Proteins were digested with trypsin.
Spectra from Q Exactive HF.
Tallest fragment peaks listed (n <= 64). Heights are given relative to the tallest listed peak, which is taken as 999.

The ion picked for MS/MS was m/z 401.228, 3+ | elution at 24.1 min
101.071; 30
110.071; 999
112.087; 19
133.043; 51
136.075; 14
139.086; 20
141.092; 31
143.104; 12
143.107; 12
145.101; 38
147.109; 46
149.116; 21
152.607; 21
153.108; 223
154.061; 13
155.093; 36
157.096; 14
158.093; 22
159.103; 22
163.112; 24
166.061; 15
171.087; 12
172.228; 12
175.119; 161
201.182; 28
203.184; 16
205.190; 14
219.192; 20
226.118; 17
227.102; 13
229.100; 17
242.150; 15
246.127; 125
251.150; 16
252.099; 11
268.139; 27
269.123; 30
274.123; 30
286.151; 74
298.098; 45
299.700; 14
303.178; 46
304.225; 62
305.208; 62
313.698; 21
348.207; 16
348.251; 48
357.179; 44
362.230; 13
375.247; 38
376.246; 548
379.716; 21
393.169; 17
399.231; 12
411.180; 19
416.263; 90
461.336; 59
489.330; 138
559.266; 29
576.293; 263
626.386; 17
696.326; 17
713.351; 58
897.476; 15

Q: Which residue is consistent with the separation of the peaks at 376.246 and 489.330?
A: The spacing comes out at 113.084. That corresponds to leucine or isoleucine (L/I), residue mass 113.084.

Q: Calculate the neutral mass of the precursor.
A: Subtract 1.00728 from the m/z and multiply the result by 3: 1200.662 Da.

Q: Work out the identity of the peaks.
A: 110.071: imm H, 376.246: b1, 576.293: y4, 175.119: y1, 489.330: b2, 246.127: internal C[+57.0215]I-CO, 416.263: y3, 286.151: y2-NH3, 461.336: a2, 713.351: y5, 133.043: imm C(cam), 348.251: a1, 303.178: y2, 298.098: internal HC[+57.0215], 357.179: y5++, 101.071: imm Q, 274.123: internal C[+57.0215]I, 559.266: y4-NH3, 158.093: y1-NH3, 313.698: b3++, 411.180: internal LHC[+57.0215], 112.087: imm R-NH3, 626.386: b3, 696.326: y5-NH3, 251.150: internal LH, 242.150: internal IQ, 399.231: y3-NH3

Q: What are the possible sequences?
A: [+304.2054]-ALHC[+57.0215]IQR (confidence 0.99)

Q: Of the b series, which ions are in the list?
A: b1, b2 and b3.

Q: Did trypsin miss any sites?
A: None.